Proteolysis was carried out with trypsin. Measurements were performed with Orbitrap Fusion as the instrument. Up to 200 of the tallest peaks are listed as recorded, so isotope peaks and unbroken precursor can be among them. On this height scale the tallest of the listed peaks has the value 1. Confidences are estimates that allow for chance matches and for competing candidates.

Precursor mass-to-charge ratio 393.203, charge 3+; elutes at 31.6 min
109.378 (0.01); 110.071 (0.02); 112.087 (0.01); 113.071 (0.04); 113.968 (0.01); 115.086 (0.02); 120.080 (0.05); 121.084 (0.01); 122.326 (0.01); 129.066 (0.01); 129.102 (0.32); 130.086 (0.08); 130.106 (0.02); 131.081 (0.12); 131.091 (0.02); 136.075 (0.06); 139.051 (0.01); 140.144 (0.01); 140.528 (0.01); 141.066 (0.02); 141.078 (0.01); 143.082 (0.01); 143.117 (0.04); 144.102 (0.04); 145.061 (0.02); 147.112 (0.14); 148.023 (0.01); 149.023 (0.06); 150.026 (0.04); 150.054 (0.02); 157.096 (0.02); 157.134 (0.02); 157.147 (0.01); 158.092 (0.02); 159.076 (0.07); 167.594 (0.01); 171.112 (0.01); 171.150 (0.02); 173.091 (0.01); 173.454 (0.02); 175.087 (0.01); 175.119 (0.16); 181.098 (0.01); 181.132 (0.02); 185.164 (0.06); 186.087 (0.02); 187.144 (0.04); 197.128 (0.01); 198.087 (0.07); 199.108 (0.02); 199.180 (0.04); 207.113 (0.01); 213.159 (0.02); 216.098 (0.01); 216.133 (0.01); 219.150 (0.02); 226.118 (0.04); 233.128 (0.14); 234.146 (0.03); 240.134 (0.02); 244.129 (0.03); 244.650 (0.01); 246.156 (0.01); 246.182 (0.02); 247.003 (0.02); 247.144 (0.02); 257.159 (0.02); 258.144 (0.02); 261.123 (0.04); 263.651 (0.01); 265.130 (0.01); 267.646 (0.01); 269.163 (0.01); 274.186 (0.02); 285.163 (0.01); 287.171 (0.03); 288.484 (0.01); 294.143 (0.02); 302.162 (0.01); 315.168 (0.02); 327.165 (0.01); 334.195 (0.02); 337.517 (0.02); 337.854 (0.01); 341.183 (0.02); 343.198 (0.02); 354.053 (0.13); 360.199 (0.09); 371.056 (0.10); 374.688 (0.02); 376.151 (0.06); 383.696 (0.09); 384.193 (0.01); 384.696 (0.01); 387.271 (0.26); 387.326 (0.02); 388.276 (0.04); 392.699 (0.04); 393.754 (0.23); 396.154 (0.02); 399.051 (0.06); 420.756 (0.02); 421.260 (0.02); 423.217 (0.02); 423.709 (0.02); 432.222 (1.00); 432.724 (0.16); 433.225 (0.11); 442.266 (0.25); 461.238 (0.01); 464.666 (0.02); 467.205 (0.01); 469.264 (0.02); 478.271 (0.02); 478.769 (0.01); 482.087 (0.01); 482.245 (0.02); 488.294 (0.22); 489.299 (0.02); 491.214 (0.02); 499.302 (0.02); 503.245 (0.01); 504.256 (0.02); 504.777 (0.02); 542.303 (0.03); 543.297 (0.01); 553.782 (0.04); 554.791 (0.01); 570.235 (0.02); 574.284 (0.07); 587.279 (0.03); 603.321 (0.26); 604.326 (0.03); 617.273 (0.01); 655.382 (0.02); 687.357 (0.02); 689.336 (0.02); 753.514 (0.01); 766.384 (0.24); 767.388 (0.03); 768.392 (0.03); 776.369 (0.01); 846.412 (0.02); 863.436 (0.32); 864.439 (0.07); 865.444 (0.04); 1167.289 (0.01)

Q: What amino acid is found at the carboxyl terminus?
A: R = arginine.

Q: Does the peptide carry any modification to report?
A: No, there is none to report.

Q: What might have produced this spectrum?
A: ASGVPYDKGQR
Posterior probability: 0.99
Could also be: -

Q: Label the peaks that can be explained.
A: y7++ 432.222; y7 863.436; int GV-CO 129.102; y5 603.321; y6 766.384; y4 488.294; y7++ M+1 432.724; y1 175.119; int PY-CO 233.128; a2 131.081; y7++ M+2 433.225; y3 360.199; y6++ 383.696; b2 159.076; b3-H2O 198.087; y7 M+1 864.439; int PYD 376.151; imm Y 136.075; int PY 261.123; y10++ 553.782; y7 M+2 865.444; a4 287.171; y6 M+1 767.388; int DK 244.129; y5 M+1 604.326; y6 M+2 768.392; b2-H2O 141.066; y7-H2O++ 423.217; y1-NH3 158.092; int GQ 186.087; y4 M+1 489.299; y7-NH3 846.412; int SG 145.061; y6-H2O++ 374.688; int GV-CO M+1 130.106; y7-NH3++ 423.709; b4 315.168; int GV 157.096; int SGVP 341.183; b3 216.098; int VP 197.128; y5++ 302.162; int DK-CO 216.133; imm R-NH3 112.087; y4++ 244.650